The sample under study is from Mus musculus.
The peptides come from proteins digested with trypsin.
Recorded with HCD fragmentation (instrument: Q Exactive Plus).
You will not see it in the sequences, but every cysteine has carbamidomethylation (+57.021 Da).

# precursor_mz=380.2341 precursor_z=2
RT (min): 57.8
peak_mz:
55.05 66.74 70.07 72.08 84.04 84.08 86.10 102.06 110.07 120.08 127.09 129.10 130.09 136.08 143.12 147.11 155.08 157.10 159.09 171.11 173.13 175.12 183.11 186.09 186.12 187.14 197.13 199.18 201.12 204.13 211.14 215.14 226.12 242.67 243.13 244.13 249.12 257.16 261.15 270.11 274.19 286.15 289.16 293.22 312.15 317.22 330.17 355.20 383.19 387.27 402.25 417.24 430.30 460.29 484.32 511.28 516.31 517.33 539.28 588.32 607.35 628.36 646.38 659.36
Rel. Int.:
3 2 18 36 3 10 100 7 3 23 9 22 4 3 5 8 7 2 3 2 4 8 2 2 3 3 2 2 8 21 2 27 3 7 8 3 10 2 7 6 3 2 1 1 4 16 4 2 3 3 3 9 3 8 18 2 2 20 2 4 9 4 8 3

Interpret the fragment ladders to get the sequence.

With a charge of 2+, the precursor at m/z 380.2341 amounts to 758.454 Da as a neutral molecule.

y ladder, starting at 19.018 for water plus a proton, read from the C-terminus:
y1 147.11: +128.09 = K
y2 204.13: +57.02 = G
y3 317.22: +113.09 = L/I
y4 430.30: +113.08 = L/I
y5 517.33: +87.03 = S
y6 646.38: +129.05 = E
From the last y ion to the intact peptide (MH+): 113.08 = L/I

We read the b series from the N-terminus, starting from a proton (1.007):
b2 243.13: +242.12 = a gap, perhaps E + L/I, or K + N
b3 330.17: +87.04 = S

The peptide that matches is LESLLGK, with a calculated mass of 758.454 Da. Telling L from I takes more than these masses.

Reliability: 95%
Labelled peaks:
y(1): 147.11
y(2): 204.13
y(3): 317.22
y(4): 430.30
y(5): 517.33
y(6): 646.38
b(2): 243.13
b(3): 330.17
y(1)-H2O: 129.10
y(1)-NH3: 130.09
y(2)-H2O: 186.12
y(6)-H2O: 628.36
b(3)-H2O: 312.15
a(2): 215.14
internal-LG-CO: 143.12
internal-LG: 171.11
internal-SL-CO: 173.13
internal-SL-H2O: 183.11
internal-SL: 201.12
imm(E-H2O): 84.04
imm(K-NH3): 84.08
imm(L/I): 86.10
imm(E): 102.06